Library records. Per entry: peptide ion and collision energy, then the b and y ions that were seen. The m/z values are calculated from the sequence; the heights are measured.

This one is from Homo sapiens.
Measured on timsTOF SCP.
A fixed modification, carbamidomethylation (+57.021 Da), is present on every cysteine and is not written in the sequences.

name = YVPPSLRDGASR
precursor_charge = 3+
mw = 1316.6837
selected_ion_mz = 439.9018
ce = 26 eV
| Ion m/z | abundance | ion |
| --- | --- | --- |
| 528.283 | 100 | y10^2 |
| 528.777 | 94 | b10^2 |
| 479.757 | 44 | y9^2 |
| 431.230 | 33 | y8^2 |
| 331.172 | 32 | y6^2 |
| 387.714 | 26 | y7^2 |
| 572.293 | 26 | b11^2 |
| 577.817 | 24 | y11^2 |
| 390.210 | 19 | y4 |
| 505.237 | 12 | y5 |
| 263.139 | 12 | b2 |
| 958.506 | 10 | y9 |

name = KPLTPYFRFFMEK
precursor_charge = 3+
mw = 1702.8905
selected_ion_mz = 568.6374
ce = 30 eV
| Ion m/z | abundance | ion |
| --- | --- | --- |
| 632.813 | 100 | y9^2 |
| 714.878 | 77 | b11^2 |
| 779.400 | 63 | b12^2 |
| 649.358 | 62 | b10^2 |
| 739.879 | 55 | y11^2 |
| 683.337 | 55 | y10^2 |
| 339.239 | 50 | b3 |
| 788.405 | 44 | y12^2 |
| 700.403 | 23 | b6 |

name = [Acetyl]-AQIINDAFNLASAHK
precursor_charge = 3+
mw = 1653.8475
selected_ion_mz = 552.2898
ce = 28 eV
| Ion m/z | abundance | ion |
| --- | --- | --- |
| 707.378 | 100 | y13^2 |
| 242.114 | 89 | b2 |
| 771.407 | 85 | y14^2 |
| 768.389 | 78 | b7 |
| 650.836 | 74 | y12^2 |
| 754.878 | 54 | b14^2 |
| 355.198 | 50 | b3 |
| 887.473 | 39 | y8 |
| 915.457 | 34 | b8 |
| 740.405 | 29 | y7 |

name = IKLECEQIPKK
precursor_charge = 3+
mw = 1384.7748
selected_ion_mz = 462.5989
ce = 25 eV
| Ion m/z | abundance | ion |
| --- | --- | --- |
| 372.261 | 100 | y3 |
| 516.263 | 96 | y8^2 |
| 242.186 | 91 | b2 |
| 572.805 | 86 | y9^2 |
| 451.742 | 76 | y7^2 |
| 484.313 | 74 | b4 |
| 485.345 | 72 | y4 |
| 636.853 | 66 | y10^2 |
| 355.270 | 56 | b3 |
| 902.476 | 43 | y7 |
| 644.344 | 43 | b5 |
| 901.445 | 33 | b7 |

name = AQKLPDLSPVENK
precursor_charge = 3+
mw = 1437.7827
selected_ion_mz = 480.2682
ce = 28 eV
| Ion m/z | abundance | ion |
| --- | --- | --- |
| 586.320 | 100 | y5 |
| 293.663 | 37 | y5^2 |
| 441.282 | 30 | b4 |
| 327.184 | 28 | b6^2 |
| 673.352 | 28 | y6 |
| 499.761 | 26 | y9^2 |
| 337.179 | 23 | y6^2 |
| 390.198 | 23 | y3 |
| 489.267 | 23 | y4 |
| 556.303 | 21 | y10^2 |
| 261.156 | 20 | y2 |
| 853.478 | 19 | b8 |
| 427.243 | 11 | b8^2 |
| 653.362 | 11 | b6 |
| 766.446 | 2 | b7 |

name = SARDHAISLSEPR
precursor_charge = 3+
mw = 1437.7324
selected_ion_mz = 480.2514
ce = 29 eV
| Ion m/z | abundance | ion |
| --- | --- | --- |
| 638.300 | 100 | b6 |
| 488.246 | 98 | y4 |
| 688.362 | 94 | y6 |
| 430.204 | 71 | b4 |
| 319.654 | 71 | b6^2 |
| 801.446 | 62 | y7 |
| 272.172 | 51 | y2 |
| 567.263 | 49 | b5 |
| 601.330 | 48 | y5 |
| 376.196 | 42 | b7^2 |
| 284.135 | 41 | b5^2 |
| 751.385 | 31 | b7 |
| 872.484 | 30 | y8 |
| 584.291 | 29 | b11^2 |
| 838.417 | 28 | b8 |
| 401.214 | 16 | y3 |
| 419.712 | 10 | b8^2 |

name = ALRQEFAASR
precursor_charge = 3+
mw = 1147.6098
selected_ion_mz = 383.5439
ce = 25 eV
| Ion m/z | abundance | ion |
| --- | --- | --- |
| 598.331 | 100 | b5 |
| 482.752 | 78 | y8^2 |
| 539.294 | 72 | y9^2 |
| 551.294 | 69 | y5 |
| 333.188 | 62 | y3 |
| 469.288 | 56 | b4 |
| 404.225 | 55 | y4 |
| 745.399 | 52 | b6 |
| 341.230 | 50 | b3 |
| 808.395 | 36 | y7 |

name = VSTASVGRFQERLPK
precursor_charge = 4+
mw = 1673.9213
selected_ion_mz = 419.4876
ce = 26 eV
| Ion m/z | abundance | ion |
| --- | --- | --- |
| 615.359 | 100 | y10^2 |
| 694.394 | 75 | y12^2 |
| 658.875 | 64 | y11^2 |
| 744.918 | 54 | y13^2 |
| 537.314 | 53 | y8^2 |
| 244.166 | 49 | y2 |
| 357.250 | 46 | y3 |
| 565.825 | 43 | y9^2 |
| 642.393 | 33 | y5 |
| 513.351 | 31 | y4 |
| 770.452 | 31 | y6 |
| 917.520 | 20 | y7 |

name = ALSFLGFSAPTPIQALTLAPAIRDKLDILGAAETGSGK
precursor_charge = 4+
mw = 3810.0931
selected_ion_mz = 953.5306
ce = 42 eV
| Ion m/z | abundance | ion |
| --- | --- | --- |
| 991.525 | 100 | b10 |
| 1155.655 | 55 | y23^2 |
| 992.047 | 52 | y20^2 |
| 419.229 | 50 | b4 |
| 1048.589 | 38 | y21^2 |
| 680.378 | 38 | y14^2 |
| 890.458 | 30 | y10 |
| 272.160 | 30 | b3 |
| 589.334 | 26 | b6 |
| 532.313 | 23 | b5 |
| 1092.572 | 23 | b11 |
| 736.403 | 17 | b7 |
| 823.435 | 16 | b8 |
| 956.529 | 16 | y19^2 |

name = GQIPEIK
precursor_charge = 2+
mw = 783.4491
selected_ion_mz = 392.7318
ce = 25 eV
| Ion m/z | abundance | ion |
| --- | --- | --- |
| 486.292 | 100 | y4 |
| 260.197 | 39 | y2 |
| 389.239 | 34 | y3 |
| 599.376 | 26 | y5 |
| 299.171 | 25 | b3 |
| 727.435 | 24 | y6 |

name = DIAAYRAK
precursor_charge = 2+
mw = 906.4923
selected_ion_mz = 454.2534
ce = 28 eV
| Ion m/z | abundance | ion |
| --- | --- | --- |
| 679.389 | 100 | y6 |
| 608.352 | 26 | y5 |
| 300.155 | 19 | b3 |
| 537.314 | 19 | y4 |
| 690.357 | 11 | b6 |
| 229.118 | 2 | b2 |
| 374.251 | 2 | y3 |

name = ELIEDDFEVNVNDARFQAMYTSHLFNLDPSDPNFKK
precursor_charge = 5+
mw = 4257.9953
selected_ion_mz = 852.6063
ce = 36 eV
| Ion m/z | abundance | ion |
| --- | --- | --- |
| 466.745 | 100 | y8^2 |
| 524.259 | 72 | y9^2 |
| 633.372 | 70 | y5 |
| 317.190 | 66 | y5^2 |
| 600.288 | 56 | b5 |
| 715.314 | 39 | b6 |
| 932.484 | 39 | y8 |
| 485.261 | 32 | b4 |
| 862.383 | 28 | b7 |
| 1204.537 | 27 | b10 |
| 748.399 | 23 | y6 |
| 1047.510 | 21 | y9 |
| 243.134 | 20 | b2 |
| 356.218 | 19 | b3 |

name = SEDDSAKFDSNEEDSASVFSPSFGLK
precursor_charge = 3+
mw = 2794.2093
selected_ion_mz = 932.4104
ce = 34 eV
| Ion m/z | abundance | ion |
| --- | --- | --- |
| 735.404 | 100 | y7 |
| 663.260 | 71 | b12^2 |
| 957.380 | 71 | b18^2 |
| 1031.966 | 67 | y19^2 |
| 727.781 | 66 | b13^2 |
| 864.329 | 57 | b16^2 |
| 648.372 | 56 | y6 |
| 828.811 | 56 | b15^2 |
| 613.824 | 55 | y12^2 |
| 882.472 | 46 | y8 |
| 907.845 | 46 | b17^2 |
| 1131.532 | 46 | y21^2 |
| 800.380 | 45 | y15^2 |
| 534.790 | 44 | y10^2 |
| 995.395 | 44 | b9 |
| 1068.572 | 43 | y10 |
| 785.295 | 41 | b14^2 |
| 981.540 | 39 | y9 |
| 1226.642 | 39 | y12 |
| 1082.427 | 35 | b10 |
| 570.308 | 34 | y11^2 |
| 1166.472 | 32 | b22^2 |
| 733.300 | 31 | b7 |
| 1030.914 | 31 | b19^2 |
| 464.287 | 29 | y4 |
| 1341.668 | 28 | y13 |
| 605.205 | 25 | b6 |
| 1139.609 | 24 | y11 |
| 900.918 | 22 | y17^2 |
| 1325.513 | 14 | b12 |
| 447.136 | 10 | b4 |

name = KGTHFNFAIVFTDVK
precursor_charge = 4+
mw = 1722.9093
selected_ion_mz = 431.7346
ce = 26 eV
| Ion m/z | abundance | ion |
| --- | --- | --- |
| 452.227 | 100 | b8^2 |
| 508.769 | 97 | b9^2 |
| 361.208 | 79 | y3 |
| 903.447 | 52 | b8 |
| 462.256 | 51 | y4 |
| 609.324 | 50 | y5 |
| 685.342 | 24 | b6 |